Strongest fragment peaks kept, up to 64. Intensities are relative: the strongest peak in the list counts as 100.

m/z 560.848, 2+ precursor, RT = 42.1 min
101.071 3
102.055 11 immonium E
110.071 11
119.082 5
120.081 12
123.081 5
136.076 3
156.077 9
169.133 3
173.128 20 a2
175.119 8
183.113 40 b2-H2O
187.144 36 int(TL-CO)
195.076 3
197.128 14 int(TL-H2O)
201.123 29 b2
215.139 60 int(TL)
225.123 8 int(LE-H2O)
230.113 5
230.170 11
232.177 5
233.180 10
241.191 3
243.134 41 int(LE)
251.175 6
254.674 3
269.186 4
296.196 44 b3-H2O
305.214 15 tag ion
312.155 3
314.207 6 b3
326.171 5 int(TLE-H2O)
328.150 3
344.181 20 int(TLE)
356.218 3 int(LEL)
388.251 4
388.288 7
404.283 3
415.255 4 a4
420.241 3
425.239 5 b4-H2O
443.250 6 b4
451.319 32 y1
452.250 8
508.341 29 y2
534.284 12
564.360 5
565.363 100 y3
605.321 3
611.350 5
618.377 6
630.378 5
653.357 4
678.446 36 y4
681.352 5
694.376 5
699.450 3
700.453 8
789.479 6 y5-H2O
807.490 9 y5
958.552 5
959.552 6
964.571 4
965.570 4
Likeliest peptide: VTLELGGK[TMTpro]
Confidence in the match: very high, 99%
Other contenders: nothing close
Mods: a TMTpro tag on K8
Elemental formula: C44[13C]7H90N10[15N]2O15
Cleavages seen: 6 of 7
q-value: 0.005

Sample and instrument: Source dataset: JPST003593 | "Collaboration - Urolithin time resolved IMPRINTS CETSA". organism=Homo sapiens. Conditions of this sample: strain: HEK293; material: cells; fraction: 8. Proteins were digested with trypsin. Fragment spectra were generated by HCD and measured on Q Exactive.